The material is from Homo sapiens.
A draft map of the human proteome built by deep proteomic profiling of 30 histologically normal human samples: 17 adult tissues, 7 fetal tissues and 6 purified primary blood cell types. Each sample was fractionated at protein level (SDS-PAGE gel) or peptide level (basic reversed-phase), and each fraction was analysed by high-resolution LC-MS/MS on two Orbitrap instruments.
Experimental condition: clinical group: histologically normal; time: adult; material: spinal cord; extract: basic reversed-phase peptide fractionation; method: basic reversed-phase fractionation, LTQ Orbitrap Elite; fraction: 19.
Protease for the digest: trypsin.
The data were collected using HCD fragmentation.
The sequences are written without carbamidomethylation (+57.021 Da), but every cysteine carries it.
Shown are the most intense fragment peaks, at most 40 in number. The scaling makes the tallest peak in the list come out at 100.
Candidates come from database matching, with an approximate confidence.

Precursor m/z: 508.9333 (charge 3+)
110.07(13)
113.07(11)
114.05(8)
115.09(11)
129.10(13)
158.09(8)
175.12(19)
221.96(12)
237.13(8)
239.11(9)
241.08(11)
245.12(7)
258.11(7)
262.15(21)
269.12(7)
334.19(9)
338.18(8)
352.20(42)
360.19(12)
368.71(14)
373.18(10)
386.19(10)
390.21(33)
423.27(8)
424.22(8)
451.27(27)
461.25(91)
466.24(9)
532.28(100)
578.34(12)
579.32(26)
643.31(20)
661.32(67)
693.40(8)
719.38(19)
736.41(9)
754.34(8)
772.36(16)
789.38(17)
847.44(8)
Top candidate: LTHVQR(cit)QEAAQSR (prob. 99%)
PTMs: citrullination on R6
Monoisotopic mass: 1523.7805 Da
Precursor mass error: -1.6 ppm
Share of listed intensity explained: 87%
Bond coverage: 10 of 12
From protein: PAT complex subunit CCDC47 (CCDC47, Q96A33)
Organism: Homo sapiens
Neutral mass: 1523.778 Da
Stretches of unproven order: L1-H3
Labelled peaks: immonium H (110.07), y1-NH3+ (158.09), y1+ (175.12), int(HV) (237.13), int(TH) (239.11), y2-NH3+ (245.12), int(QE) (258.11), y2+ (262.15), b3-H2O+ (334.19), int(THV) (338.18), b3+ (352.20), b6-NH3++ (360.19), b6++ (368.71), y3-NH3+ (373.18), y7-H2O++ (386.19), y3+ (390.21), a4+ (423.27), b7-NH3++ (424.22), b4+ (451.27), y4+ (461.25), int(THVQ) (466.24), y5+ (532.28), b5+ (579.32), y6-H2O+ (643.31), y6+ (661.32), b6-NH3+ (719.38), b6+ (736.41), y7-NH3+ (772.36), y7+ (789.38), b7-NH3+ (847.44)